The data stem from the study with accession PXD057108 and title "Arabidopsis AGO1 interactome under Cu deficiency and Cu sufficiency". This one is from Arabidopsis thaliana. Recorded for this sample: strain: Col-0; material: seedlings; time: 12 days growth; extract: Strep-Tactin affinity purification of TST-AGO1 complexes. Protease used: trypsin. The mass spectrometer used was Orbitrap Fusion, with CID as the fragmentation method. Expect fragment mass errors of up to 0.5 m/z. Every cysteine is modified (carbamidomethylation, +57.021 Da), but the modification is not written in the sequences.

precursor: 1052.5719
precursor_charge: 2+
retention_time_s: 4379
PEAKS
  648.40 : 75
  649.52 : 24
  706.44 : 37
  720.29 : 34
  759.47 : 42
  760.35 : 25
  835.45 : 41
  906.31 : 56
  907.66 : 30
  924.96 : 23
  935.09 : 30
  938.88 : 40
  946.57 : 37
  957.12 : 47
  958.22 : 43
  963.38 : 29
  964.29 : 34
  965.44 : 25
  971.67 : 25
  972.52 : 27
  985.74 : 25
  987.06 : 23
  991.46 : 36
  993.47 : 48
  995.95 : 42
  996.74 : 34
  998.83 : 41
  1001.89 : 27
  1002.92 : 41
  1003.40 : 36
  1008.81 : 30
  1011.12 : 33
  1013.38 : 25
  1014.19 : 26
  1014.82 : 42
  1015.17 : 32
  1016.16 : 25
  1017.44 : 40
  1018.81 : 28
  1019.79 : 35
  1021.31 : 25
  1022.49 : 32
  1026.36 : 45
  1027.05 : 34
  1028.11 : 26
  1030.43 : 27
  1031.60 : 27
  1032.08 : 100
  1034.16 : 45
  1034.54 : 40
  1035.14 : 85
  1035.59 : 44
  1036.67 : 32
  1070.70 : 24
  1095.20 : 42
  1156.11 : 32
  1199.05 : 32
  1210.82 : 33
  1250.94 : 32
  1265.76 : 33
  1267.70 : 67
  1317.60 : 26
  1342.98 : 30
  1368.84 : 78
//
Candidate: IPLVEALTGYTAQVSTLDGR
Estimated confidence: probable, 90%
Chemical formula: C93H154N24O31
Monoisotopic mass: 2103.1212 Da
Order not fixed by the main ion series: I1-L7, Y10-T11, A12-V14, S15-R20
Fragment annotation: 648.40: y(6)+; 946.57: y(9)+; 1210.82: y(11)+; 1267.70: y(12)+; 1368.84: y(13)+; 649.52: y(6)+ isotope